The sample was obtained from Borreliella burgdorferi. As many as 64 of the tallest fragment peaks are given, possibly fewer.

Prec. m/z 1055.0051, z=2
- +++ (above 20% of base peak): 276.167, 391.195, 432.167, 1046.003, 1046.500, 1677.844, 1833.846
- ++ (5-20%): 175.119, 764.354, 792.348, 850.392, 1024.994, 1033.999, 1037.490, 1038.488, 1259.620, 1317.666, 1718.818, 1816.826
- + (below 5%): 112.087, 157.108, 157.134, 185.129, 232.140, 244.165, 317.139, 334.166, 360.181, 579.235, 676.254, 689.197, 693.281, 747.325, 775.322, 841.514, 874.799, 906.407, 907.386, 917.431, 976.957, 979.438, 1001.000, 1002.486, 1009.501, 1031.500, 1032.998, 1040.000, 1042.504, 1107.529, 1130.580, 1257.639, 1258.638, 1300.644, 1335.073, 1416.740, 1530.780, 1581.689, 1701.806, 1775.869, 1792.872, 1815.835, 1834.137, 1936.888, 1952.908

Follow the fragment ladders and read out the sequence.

The precursor ion at m/z 1055.0051 carries charge 2+, so its neutral mass is 2107.996 Da.

The y ions, taken from the C-terminus, build up from water plus a proton (19.018):
y1 175.119: +156.101 = R
y2 276.167: +101.048 = T
y3 391.195: +115.028 = D
y(n) 850.392: +459.197 = a gap that this step does not resolve
y(n) 979.438: +129.046 = E
y(n) 1107.529: +128.091 = K
y(n) 1317.666: +210.137 = a gap, perhaps L/I + P
y(n) 1416.740: +99.074 = V
y(n) 1530.780: +114.040 = N
y(n) 1677.844: +147.064 = F
y(n) 1792.872: +115.028 = D
y(n) 1952.908: +160.036 = C(+57.02)
Gap from the last y ion to MH+: 156.09 = R

b-ion series, N-terminus onward, starting at 1.007 (a proton):
b2 317.139: +316.132 = a gap, perhaps C(+57.02) + R
b3 432.167: +115.028 = D
b4 579.235: +147.068 = F
b5 693.281: +114.046 = N
b6 792.348: +99.067 = V
b8 1002.486: +210.138 = a gap, perhaps L/I + P
b9 1130.580: +128.094 = K
b10 1259.620: +129.040 = E
b(n) 1718.818: +459.198 = a gap that this step does not resolve
b(n) 1833.846: +115.028 = D
Gap between the last b ion and the whole peptide (MH+, less water): 257.15 = a gap, perhaps E + K, or R + T

From these steps alone: RC(+57.02)DFNV{210.138}KE{459.198}DTR.

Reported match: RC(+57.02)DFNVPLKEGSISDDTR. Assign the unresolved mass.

PL weighs 210.137, for the gap of 210.138.
GSISD weighs 459.197, for the gap of 459.198.
Whole peptide: calculated 2107.996 Da, measured 2107.996.

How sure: 99%
Peak assignments: R-17 immonium = 112.087, y1-18 = 157.108, y1 = 175.119, y2 = 276.167, b2 = 317.139, y3 = 391.195, b3 = 432.167, b4 = 579.235, b5-17 = 676.254, b5 = 693.281, a6 = 764.354, b6-17 = 775.322, b6 = 792.348, y8 = 850.392, b16(2+) = 917.431, y17(2+) = 976.957, y9 = 979.438, b8 = 1002.486, p-18(2+) = 1046.003, p-17(2+) = 1046.500, y10 = 1107.529, b9 = 1130.580, b10 = 1259.620, y12-17 = 1300.644, y12 = 1317.666, y13 = 1416.740, y14 = 1530.780, y15 = 1677.844, b15-17 = 1701.806, b15 = 1718.818, y16 = 1792.872, b16-18 = 1815.835, b16-17 = 1816.826, b16 = 1833.846, y17 = 1952.908